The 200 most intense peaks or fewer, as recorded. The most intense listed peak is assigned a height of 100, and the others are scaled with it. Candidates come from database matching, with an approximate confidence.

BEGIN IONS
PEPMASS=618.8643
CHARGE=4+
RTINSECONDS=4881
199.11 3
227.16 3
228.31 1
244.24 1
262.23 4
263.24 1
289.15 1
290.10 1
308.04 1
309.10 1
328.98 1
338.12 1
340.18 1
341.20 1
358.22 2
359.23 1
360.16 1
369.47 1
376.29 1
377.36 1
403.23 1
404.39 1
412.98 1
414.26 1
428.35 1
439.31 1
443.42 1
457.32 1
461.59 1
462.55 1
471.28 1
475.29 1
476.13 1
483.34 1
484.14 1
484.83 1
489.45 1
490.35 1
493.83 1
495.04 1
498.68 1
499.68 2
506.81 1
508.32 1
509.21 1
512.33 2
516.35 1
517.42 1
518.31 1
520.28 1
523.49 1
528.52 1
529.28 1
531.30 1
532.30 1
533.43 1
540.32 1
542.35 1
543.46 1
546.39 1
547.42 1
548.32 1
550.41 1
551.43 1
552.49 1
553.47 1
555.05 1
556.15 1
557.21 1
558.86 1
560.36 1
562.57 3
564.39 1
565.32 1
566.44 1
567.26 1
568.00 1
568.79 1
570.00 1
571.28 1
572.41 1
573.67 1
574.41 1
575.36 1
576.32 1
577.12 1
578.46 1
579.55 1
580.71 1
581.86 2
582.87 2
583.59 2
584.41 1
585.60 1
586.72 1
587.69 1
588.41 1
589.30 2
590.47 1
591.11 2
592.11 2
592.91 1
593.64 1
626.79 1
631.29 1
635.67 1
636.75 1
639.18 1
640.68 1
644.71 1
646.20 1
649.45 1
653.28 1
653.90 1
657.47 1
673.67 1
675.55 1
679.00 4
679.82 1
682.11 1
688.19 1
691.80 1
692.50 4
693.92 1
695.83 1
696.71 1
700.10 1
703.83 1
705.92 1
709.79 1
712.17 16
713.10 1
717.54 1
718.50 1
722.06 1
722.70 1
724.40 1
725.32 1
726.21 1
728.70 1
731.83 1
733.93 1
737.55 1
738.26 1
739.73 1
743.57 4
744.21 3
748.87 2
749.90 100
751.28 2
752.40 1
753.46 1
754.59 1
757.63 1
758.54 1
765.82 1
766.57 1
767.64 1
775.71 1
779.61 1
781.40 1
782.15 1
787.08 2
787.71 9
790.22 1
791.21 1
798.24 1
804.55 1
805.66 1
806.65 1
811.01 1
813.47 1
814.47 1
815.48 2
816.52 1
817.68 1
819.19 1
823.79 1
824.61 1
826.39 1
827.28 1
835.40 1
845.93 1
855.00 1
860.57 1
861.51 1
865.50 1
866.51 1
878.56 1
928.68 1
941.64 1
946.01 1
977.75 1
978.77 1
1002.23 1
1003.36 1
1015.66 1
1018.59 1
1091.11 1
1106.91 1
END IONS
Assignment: LLLVRPEGVLIEKAHSSILC[+57.0215]PK
Reliability: 0.99
Molecular formula: C112H194N30O30S; Calculated monoisotopic mass: 2471.4298 Da; Error: -0.7 ppm; Bonds covered: 5 of 21; Residues the ladder does not order: R5-P6, E7-V9, L10-K22
Annotated peaks: {"199.11": "a2", "679.00": "y18 3+", "692.50": "b6", "712.17": "y19 3+", "748.87": "y13 2+", "749.90": "y20 3+"}

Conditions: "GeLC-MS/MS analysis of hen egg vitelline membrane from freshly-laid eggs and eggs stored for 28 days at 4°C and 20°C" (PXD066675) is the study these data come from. Sample origin: Gallus gallus. Conditions of this sample: strain: Lohmann Tradition laying hens; material: egg vitelline membrane; time: 28 days storage; treatment: storage at 4 °C. enzyme=trypsin. Mass spectrometer used: LTQ Orbitrap Velos. Fragment tolerance: 0.5 m/z.